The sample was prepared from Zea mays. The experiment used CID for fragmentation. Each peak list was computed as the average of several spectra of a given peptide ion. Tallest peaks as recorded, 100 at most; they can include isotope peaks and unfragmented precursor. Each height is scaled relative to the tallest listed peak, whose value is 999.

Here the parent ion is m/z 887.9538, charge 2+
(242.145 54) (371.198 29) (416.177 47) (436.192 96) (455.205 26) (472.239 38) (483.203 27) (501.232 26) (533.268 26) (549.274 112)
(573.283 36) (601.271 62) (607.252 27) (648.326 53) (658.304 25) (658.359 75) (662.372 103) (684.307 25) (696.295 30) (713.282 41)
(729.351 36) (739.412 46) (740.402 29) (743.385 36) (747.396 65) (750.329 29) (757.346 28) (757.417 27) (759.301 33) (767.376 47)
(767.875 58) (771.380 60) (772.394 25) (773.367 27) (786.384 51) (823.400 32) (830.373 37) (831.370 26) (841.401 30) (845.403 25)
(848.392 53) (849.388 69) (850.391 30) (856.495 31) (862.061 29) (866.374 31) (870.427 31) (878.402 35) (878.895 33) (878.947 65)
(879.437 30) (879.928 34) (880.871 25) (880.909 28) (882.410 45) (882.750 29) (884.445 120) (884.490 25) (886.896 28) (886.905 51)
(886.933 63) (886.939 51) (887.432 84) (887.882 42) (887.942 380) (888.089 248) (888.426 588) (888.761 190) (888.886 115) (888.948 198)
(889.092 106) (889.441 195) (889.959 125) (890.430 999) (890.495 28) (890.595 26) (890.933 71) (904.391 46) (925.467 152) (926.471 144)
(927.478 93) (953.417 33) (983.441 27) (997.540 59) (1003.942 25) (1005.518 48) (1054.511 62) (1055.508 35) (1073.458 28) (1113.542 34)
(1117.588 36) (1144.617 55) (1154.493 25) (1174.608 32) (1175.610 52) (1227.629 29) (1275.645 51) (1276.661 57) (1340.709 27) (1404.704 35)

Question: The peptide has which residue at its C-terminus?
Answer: R, arginine.

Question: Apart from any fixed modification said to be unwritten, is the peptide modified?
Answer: Yes. Present: carbamidomethylation on C13.

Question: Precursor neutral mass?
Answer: 1773.893 Da. Working: subtract the proton mass 1.00728 from the m/z, then multiply by 2.

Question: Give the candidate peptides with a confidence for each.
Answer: LQEETGLDNIIIC(cam)TR
Chance of being right: 0.99

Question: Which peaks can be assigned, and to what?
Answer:
b(2) 242.145
b(3) 371.198
y(3) 436.192
b(4)-NH3 483.203
y(4) 549.274
a(5) 573.283
b(5) 601.271
b(6) 658.304
y(5) 662.372
a(7) 743.385
y(6)-H2O 757.417
y(13)++ 767.376
y(13)++ M+1 767.875
b(7) 771.380
b(7) M+1 772.394
p-H2O++ 878.947
p-NH3++ 879.437
p-NH3++ M+1 879.928
p++ 887.942
b(9)-NH3 983.441
b(10) 1113.542
y(9) 1117.588
y(10) 1174.608
y(11) 1275.645
y(11) M+1 1276.661
y(12) 1404.704

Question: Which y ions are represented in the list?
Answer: y3, y4, y5, y9, y10, y11, y12 and y13.

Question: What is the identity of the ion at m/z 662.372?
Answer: The ion y(5) gives the peak at m/z 662.372; it corresponds to the last 5 residues (IICTR), charge 1+.